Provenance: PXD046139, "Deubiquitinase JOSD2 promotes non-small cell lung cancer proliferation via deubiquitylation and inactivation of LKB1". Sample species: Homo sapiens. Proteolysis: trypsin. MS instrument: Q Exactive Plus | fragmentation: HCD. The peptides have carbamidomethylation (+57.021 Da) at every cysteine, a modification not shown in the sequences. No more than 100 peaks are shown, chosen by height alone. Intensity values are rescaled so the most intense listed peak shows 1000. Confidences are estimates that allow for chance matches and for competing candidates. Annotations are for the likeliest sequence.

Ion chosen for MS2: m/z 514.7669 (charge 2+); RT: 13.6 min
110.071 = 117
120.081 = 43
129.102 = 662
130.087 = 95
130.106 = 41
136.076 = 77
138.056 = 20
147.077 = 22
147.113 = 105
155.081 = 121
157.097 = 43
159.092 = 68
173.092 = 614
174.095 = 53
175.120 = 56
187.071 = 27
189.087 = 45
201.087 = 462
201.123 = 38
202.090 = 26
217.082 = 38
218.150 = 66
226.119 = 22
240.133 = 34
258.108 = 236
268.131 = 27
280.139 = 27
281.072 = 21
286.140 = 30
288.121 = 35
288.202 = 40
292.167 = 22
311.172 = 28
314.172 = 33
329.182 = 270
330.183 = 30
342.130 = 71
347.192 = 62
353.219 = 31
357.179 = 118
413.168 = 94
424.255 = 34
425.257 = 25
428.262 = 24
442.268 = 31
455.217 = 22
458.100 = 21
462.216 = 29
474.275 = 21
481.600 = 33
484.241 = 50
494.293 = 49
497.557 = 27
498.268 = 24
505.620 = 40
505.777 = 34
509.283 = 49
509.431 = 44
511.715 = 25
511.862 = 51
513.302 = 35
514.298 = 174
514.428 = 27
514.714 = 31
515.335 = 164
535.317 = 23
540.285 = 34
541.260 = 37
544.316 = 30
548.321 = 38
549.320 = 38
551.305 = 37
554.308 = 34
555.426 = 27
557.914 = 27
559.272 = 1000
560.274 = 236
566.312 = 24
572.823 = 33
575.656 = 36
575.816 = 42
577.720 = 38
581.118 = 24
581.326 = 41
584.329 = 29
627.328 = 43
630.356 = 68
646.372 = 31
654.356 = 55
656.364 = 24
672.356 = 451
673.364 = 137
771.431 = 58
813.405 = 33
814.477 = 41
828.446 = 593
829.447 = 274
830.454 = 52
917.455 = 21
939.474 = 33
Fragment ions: y1 +K = 147.113, y2 +A = 218.150, y3 +E = 347.192, y4 +D = 462.216, y5 +P = 559.272, y5^2 = 280.139, y6 +I = 672.356, y7 +V = 771.431, y8 +G = 828.446, b2 +AE = 201.087, b3 +G = 258.108, b4 +V = 357.179, y1-H2O = 129.102, y1-NH3 = 130.087, y2-NH3 = 201.123, y3-H2O = 329.182, y5-H2O = 541.260, y9-H2O = 939.474, a2 = 173.092, int GV = 157.097, int EG = 187.071, int EGV-H2O = 268.131, int EGV = 286.140, int PDE = 342.130, int PDEA = 413.168, int IPDE = 455.217, y1-H2O M+1 = 130.106, a2 M+1 = 174.095, b2 M+1 = 202.090, y3-H2O M+1 = 330.183, y5 M+1 = 560.274, y6 M+1 = 673.364, y8 M+1 = 829.447, y8 M+2 = 830.454
Top hit: AEGVIPDEAK (0.99)
PTMs: none
Formula: C44H73N11O17
Precursor error: +0.6 ppm
Bonds covered: 8 of 9
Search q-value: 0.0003
Protein: Serine/arginine-rich splicing factor 11 (SRSF11, Q05519)
Residues: 111-120
Observed mass: 1027.519 Da
Cleavage: one end was not made by the enzyme
Order not shown by the fragments: A1-E2